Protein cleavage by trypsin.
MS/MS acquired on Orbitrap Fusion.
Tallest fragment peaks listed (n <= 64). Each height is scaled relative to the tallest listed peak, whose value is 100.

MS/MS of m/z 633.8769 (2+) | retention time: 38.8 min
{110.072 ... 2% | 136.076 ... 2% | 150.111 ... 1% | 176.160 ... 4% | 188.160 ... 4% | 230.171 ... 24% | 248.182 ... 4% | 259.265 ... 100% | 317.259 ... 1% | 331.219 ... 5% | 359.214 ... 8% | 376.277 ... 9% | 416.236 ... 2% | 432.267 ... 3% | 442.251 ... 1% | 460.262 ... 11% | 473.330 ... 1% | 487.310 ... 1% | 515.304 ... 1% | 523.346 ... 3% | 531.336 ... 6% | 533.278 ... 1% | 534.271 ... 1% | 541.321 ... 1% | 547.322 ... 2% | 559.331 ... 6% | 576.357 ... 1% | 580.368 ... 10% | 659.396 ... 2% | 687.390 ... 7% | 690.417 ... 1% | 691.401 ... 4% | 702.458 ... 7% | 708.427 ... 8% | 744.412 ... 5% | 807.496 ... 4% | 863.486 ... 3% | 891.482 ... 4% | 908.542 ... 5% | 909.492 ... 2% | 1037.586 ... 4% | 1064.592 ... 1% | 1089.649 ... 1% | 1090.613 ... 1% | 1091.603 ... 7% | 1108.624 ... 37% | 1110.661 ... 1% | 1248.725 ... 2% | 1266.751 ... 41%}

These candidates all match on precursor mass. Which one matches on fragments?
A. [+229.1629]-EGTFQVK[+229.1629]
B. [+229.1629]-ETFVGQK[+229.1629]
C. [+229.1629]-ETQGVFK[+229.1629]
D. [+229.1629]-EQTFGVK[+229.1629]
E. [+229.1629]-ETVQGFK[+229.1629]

Option E. A count of matched b and y ions gives 5 for A, 6 for B, 8 for C, 4 for D and 12 for E.

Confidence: 0.99
Peak labels: precursor = 1266.751; tag ion = 230.171; b2 = 460.262; y3 = 580.368; y1 = 376.277; b1 = 359.214; y4 = 708.427; b4 = 687.390; b3 = 559.331; a3 = 531.336; a1 = 331.219; b5 = 744.412; y6 = 908.542; y5 = 807.496; y4-NH3 = 691.401; b6 = 891.482; a2 = 432.267; a6 = 863.486; y2 = 523.346; a4 = 659.396; b3-H2O = 541.321; y4-H2O = 690.417; b2-H2O = 442.251